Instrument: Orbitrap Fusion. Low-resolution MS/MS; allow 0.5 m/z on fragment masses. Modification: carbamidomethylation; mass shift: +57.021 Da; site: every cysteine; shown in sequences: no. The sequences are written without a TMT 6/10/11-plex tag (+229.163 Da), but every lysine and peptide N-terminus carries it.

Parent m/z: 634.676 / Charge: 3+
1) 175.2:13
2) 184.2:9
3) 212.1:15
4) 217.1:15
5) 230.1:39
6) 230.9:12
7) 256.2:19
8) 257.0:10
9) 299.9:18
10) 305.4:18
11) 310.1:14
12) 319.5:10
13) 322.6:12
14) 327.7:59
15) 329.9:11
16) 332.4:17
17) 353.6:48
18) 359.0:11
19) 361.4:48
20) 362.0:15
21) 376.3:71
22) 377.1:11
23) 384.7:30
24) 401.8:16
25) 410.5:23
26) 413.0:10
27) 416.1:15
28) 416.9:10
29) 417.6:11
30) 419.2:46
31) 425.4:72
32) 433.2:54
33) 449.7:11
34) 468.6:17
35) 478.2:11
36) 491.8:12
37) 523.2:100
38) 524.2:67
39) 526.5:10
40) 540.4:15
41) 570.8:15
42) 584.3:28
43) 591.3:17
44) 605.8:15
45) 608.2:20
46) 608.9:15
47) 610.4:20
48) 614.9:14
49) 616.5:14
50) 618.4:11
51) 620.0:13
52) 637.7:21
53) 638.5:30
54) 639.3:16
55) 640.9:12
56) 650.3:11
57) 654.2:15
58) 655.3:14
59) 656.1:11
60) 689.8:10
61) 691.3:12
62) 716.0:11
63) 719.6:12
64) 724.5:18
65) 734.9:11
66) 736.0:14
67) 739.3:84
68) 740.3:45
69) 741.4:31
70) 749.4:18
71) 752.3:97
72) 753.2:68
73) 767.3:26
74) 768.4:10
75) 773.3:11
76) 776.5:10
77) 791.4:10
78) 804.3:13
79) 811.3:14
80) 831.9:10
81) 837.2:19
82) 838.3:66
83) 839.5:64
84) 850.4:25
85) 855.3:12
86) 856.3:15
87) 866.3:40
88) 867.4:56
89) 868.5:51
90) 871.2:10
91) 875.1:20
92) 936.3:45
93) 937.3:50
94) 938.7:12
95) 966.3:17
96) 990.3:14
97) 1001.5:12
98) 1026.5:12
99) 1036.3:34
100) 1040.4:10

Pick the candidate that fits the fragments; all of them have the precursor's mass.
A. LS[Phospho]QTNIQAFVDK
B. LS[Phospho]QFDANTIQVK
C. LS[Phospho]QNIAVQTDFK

C
How many b and y ions does each candidate match? 7 for A, 3 for B and 9 for C.

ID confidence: 0.99
Assignments: 376.3 -> y1, 523.2 -> y2, 638.5 -> y3, 739.3 -> y4, 867.4 -> y5, 752.3 -> b4, 936.3 -> b6, 377.1 -> y1 iso1, 740.3 -> y4 iso1